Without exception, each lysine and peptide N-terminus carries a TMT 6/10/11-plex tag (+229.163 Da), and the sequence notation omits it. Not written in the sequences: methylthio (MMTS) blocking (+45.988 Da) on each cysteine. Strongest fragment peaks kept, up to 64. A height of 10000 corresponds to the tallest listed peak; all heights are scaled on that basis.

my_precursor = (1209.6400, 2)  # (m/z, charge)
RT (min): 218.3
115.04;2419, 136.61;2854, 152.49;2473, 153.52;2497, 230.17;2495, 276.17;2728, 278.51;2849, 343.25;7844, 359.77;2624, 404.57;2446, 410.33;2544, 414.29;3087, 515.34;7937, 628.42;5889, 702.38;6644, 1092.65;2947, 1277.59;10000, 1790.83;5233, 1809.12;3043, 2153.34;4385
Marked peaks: 230.17: intact tag | 276.17: y2+ | 343.25: b1+ | 414.29: b2+ | 515.34: b3+ | 628.42: b4+ | 702.38: y6+ | 1277.59: y11+ | 1790.83: y16+
Candidate: LATLPSTLDPAEYDISPETR (confidence 90%)
PTMs: only the fixed ones
Chemical formula: C104[13C]4H173N24[15N]O37
Mass error: +5.2 ppm
Explained intensity: 63%
Backbone bonds with an ion: 7 of 19
Species: Oryctolagus cuniculus
Observed mass: 2417.265 Da

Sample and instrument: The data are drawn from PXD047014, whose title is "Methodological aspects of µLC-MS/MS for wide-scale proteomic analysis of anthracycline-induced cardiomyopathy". In terms of species, the sample is from Oryctolagus cuniculus. Sample details: strain: New Zealand White; material: left ventricular myocardium; tmt channels: daunorubicin-treated and saline control, 3 animals each. The protease here was trypsin. Acquisition details: instrument Q Exactive, fragmentation HCD.